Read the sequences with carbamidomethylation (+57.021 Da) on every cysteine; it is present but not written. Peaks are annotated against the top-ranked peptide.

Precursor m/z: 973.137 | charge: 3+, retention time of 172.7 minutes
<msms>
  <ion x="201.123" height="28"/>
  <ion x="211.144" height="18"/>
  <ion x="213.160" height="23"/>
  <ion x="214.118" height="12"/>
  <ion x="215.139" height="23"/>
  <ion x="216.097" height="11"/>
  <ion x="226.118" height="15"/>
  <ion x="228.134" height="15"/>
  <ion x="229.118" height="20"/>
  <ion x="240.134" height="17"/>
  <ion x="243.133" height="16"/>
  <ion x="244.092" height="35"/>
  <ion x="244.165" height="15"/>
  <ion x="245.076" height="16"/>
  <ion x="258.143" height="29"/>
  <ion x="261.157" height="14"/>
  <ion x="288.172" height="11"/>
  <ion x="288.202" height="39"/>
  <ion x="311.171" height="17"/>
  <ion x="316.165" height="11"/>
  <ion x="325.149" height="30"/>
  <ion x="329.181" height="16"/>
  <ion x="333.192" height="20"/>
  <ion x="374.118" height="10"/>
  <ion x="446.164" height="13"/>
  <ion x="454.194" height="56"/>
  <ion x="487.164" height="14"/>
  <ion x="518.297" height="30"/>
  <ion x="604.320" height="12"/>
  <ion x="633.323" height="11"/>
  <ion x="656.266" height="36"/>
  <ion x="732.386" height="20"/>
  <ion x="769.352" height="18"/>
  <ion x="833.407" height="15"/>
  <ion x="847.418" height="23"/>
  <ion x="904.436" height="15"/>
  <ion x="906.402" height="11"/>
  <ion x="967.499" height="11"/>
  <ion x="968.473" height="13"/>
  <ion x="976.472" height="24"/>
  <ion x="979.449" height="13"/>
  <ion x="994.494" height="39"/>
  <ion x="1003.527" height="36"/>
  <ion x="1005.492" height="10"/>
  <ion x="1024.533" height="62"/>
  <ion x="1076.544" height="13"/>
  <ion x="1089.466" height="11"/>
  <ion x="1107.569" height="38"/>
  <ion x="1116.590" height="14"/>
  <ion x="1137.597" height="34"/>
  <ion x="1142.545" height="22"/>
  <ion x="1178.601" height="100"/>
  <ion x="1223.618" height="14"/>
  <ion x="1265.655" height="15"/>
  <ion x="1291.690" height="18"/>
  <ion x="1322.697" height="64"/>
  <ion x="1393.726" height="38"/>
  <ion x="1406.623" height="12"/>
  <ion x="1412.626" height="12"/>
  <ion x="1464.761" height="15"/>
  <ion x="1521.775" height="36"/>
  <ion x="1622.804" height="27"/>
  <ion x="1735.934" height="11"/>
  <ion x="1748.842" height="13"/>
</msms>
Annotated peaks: 333.192 = y2, 1003.527 = y9, 1116.590 = y10, 1265.655 = y21^2+, 316.165 = y2-NH3
Leading candidate: NGDTLELHCELEKDFIGTGENVIWK
Match probability: 0.60
Alternatives: -
Precursor neutral mass: 2916.389 Da

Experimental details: The sample is from Schistosoma mansoni. Recorded for this sample: material: male posterior third (back end); time: adult, 45 days after mouse infection; sex: male. Protease: trypsin.